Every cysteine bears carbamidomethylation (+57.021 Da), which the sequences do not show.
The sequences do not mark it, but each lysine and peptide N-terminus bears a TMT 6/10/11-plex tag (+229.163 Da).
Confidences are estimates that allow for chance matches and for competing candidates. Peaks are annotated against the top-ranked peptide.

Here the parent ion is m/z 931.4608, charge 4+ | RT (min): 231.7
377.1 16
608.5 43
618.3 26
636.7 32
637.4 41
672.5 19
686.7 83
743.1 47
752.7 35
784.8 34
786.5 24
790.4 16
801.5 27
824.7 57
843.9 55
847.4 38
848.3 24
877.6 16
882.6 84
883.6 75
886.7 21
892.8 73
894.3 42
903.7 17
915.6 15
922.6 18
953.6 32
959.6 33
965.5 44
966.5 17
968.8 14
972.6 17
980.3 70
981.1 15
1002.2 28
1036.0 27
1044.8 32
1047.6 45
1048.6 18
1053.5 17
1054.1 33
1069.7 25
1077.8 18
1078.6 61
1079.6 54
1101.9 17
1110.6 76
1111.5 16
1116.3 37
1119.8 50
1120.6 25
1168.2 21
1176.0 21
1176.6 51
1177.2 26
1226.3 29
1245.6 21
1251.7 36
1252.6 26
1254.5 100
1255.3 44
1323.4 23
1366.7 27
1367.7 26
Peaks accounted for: 377.1 = y3; 790.4 = y7; 847.4 = y8; 1047.6 = y10; 1251.7 = y12; 1366.7 = y13; 882.6 = y16++; 968.8 = y18++; 1119.8 = y21++; 1176.0 = y22++; 1254.5 = y24++; 618.3 = b3; 965.5 = b6; 1078.6 = b7; 608.5 = b8++; 743.1 = b11++; 894.3 = b14++; 922.6 = b15++; 980.3 = b16++; 1053.5 = b17++; 824.7 = b20+++; 1002.2 = b26+++; 1077.8 = b28+++; 848.3 = y8 isotope; 966.5 = b6 isotope; 1048.6 = y10 isotope; 1252.6 = y12 isotope; 1367.7 = y13 isotope
Peptide: LCDLYALHGVLTNSGDFLHDGFLSGAQVDMAR via the M+1 peak [80%]; LCDLYALHGVLTN[Deamidated]SGDFLHDGFLSGAQVDMAR [10%]
The 1 Da shift has two readings: isotope or deamidation.

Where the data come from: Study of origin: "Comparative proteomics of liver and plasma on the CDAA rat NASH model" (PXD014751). Organism: Rattus norvegicus. The sample: strain: Han Wistar (RjHan:WI); time: 12 weeks on diet; diet: CDAA and CSAA animals mixed in one TMT plex. The digest was prepared with trypsin. Instrument: Orbitrap Fusion Lumos, CID. Low-resolution MS/MS; allow 0.5 m/z on fragment masses.